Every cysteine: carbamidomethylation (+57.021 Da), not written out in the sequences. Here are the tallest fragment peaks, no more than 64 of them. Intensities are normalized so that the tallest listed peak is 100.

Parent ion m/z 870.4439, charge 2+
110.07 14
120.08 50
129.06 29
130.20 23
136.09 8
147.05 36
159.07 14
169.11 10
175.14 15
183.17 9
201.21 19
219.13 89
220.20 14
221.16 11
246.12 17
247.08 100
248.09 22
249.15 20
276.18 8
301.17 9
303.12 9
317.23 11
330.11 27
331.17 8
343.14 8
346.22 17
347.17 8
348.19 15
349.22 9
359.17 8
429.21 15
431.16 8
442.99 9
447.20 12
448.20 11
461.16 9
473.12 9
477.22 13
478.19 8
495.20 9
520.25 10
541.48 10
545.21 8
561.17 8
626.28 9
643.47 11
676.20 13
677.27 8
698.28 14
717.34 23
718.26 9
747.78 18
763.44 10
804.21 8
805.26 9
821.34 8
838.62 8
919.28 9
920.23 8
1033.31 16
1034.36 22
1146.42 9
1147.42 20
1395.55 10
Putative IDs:
1. VFVTFLNDKDEDAVK - 99%
Intensity explained: 46%
Cleavages seen: 12 of 14
Neutral mass: 1738.873 Da
Residues whose order the peaks leave open: V1-F2, E11-D12
Peak labels:
ion	m/z
y1	147.05
y2	246.12
y3	317.23
y5	561.17
y6	676.20
y7	804.21
y8	919.28
y9	1033.31
y10	1146.42
b2	247.08
b3	346.22
b4	447.20
b7	821.34
y1-H2O	129.06
b4-H2O	429.21
a2	219.13
b13++ or y13++	747.78
Imm-F	120.08

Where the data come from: The analysed material came from Salmonella phage SPN3US. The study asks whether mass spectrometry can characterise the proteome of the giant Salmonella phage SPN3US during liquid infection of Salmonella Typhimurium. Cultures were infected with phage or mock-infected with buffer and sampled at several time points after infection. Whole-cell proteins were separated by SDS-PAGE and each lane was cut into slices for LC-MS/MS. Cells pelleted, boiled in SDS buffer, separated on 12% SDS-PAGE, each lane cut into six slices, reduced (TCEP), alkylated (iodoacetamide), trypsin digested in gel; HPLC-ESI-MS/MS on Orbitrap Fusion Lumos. Experimental condition: material: cells; medium: M9CA medium with glucose. The proteins had been digested by trypsin. Instrument of acquisition: Orbitrap Fusion Lumos. MS2 resolution: low (0.5 m/z tolerance).